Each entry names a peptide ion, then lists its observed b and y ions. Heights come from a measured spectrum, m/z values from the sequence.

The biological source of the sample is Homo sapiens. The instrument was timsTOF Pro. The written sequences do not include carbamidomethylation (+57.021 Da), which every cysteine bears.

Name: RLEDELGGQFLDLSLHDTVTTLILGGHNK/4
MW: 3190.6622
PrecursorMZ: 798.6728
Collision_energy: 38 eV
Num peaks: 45
261.156 225 y2
313.174 545 y6++
369.716 332 y7++
398.215 199 y3
399.235 211 b3
426.259 264 y8++
435.719 250 b8++
455.236 225 y4
476.782 246 y9++
499.749 288 b9++
512.258 285 y5
514.262 218 b4
573.283 248 b10++
625.342 999 y6
627.364 152 y12++
629.825 225 b11++
643.305 143 b5
684.878 208 y13++
738.426 239 y7
753.407 316 y14++
756.389 257 b6
809.949 164 y15++
813.410 131 b7
851.510 133 y8
870.432 489 b8
910.007 236 y17++
912.468 180 b16++
952.557 129 y9
967.521 164 y18++
969.981 267 b17++
998.490 227 b9
1020.505 187 b18++
1024.063 225 y19++
1053.605 232 y10
1070.039 412 b19++
1097.597 218 y20++
1120.563 72 b20++
1145.559 225 b10
1152.674 175 y11
1161.626 197 y21++
1171.087 243 b21++
1227.629 206 b22++
1284.171 138 b23++
1373.670 122 b12
1505.807 136 y14

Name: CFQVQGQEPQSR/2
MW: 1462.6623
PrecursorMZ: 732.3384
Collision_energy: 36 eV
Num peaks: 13
436.165 596 b3
487.262 579 y4
535.233 88 b4
616.305 421 y5
663.292 701 b5
720.313 754 b6
744.363 789 y6
801.385 999 y7
848.372 491 b7
929.444 824 y8
977.415 473 b8
1028.512 526 y9
1156.571 517 y10

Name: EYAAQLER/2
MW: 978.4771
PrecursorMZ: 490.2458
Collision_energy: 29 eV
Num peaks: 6
304.162 682 y2
417.246 592 y3
545.304 507 y4
616.341 999 y5
687.378 407 y6
850.442 285 y7

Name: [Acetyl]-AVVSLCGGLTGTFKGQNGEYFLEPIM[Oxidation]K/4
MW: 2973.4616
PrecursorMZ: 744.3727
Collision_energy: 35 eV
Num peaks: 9
717.377 999 b14++
786.381 521 b8
893.480 608 y7
899.466 730 b9
959.474 687 y16++
1038.509 374 y18++
1056.543 434 y8
1057.535 869 b11
1123.562 634 y20++

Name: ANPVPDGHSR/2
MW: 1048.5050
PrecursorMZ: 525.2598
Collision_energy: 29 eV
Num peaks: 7
262.151 668 y2
283.140 759 b3
456.231 668 y4
571.258 886 y5
668.311 165 y6
767.379 999 y7
864.432 654 y8